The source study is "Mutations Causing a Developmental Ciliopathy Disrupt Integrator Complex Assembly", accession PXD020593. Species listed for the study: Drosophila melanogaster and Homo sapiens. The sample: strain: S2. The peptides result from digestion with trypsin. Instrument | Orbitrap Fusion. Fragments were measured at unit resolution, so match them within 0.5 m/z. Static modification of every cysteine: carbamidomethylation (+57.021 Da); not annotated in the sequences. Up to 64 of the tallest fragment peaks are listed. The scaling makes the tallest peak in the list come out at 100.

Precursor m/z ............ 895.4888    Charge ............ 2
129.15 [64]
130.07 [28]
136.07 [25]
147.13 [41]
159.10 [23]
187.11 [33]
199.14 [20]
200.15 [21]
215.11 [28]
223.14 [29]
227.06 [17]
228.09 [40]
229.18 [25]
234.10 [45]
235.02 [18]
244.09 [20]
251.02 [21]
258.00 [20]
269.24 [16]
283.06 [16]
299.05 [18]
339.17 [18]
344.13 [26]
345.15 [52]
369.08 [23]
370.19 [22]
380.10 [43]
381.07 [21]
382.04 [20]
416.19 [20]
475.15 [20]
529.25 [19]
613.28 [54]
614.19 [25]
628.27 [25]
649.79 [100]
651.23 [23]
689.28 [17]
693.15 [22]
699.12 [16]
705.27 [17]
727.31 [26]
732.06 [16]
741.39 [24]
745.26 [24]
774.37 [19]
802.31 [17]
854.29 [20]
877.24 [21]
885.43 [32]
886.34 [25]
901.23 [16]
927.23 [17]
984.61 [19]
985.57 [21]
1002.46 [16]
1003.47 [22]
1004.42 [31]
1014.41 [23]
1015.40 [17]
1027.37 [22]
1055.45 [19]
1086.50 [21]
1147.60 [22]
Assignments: 129.15 = y1-18 | 136.07 = Imm-Y | 147.13 = y1 | 200.15 = a2 | 228.09 = b2 | 299.05 = b3 | 345.15 = y3 | 369.08 = b4-17 | 416.19 = y4 | 529.25 = y5 | 628.27 = y6 | 727.31 = y7 | 885.43 = y9 | 984.61 = y10 | 1147.60 = y11
Peptide: LNASEQYVSAVVLAPTK, 99%
Modifications: none | Chemical formula: C80H132N20O26 | Theoretical neutral mass: 1788.9622 Da | Precursor error: +0.5 ppm | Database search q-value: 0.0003 | Protein: Probable ATP-dependent RNA helicase DDX56 (Ddx56, Q9VRI0) | Position in protein: 76-92 | Protein's organism: Drosophila melanogaster | Measured neutral mass: 1788.963 Da